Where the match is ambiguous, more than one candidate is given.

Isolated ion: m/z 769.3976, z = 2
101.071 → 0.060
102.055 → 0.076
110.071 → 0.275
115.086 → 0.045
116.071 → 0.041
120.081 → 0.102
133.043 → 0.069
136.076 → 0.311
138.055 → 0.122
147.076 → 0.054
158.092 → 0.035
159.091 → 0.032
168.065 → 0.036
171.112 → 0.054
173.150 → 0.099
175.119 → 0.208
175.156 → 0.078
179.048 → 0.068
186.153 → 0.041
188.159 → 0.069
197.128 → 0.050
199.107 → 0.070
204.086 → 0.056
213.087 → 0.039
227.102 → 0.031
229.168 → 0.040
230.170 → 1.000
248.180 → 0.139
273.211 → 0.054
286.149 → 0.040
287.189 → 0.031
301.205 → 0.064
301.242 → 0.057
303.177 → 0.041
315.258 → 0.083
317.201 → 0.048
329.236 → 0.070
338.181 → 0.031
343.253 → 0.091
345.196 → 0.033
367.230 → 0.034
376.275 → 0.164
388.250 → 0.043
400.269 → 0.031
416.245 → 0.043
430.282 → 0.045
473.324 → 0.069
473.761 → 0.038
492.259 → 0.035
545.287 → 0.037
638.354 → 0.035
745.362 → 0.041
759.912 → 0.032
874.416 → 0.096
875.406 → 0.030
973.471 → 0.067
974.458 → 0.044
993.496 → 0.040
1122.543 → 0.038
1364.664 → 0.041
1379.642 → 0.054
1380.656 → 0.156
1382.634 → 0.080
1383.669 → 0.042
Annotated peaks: 175.119: y1+ +R, 303.177: y2+ +Q, 993.496: y8+, 1122.543: y9+ +E, 416.245: b1+ +(tmt)-W, 545.287: b2+ +E, 745.362: b4+ +AE, 874.416: b5+ +E, 973.471: b6+ +V, 158.092: y1-NH3+, 286.149: y2-NH3+, 388.250: a1+, 101.071: imm Q, 102.055: imm E, 136.076: imm Y, 159.091: imm W, 230.170: whole tag
First choice: (tmt)-WEAEEVYVQR - 99%
PTMs: a TMT 6/10/11-plex tag on the N-terminus
Chemical formula: C67[13C]4H105N16[15N]O21
Theoretical neutral mass: 1536.7775 Da
Precursor mass error: +2.0 ppm
Share of listed intensity explained: 42%
Backbone bonds with an ion: 7 of 9
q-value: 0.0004
Protein: Zinc-alpha-2-glycoprotein (AZGP1, A0A3Q2I8Y6)
Residues: 193-202
Precursor neutral mass: 1536.781 Da
Order not shown by the fragments: A3-E4, Y7-V8

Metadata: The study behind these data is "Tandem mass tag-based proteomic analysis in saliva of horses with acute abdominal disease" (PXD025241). Organism: Equus caballus. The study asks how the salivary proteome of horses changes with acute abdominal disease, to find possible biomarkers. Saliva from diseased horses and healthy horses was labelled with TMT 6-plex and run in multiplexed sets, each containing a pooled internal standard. Recorded for this sample: material: saliva; mixed conditions: acute abdominal disease and healthy horses with pooled internal standard. The proteins had been digested by trypsin. MS used: Q Exactive Plus.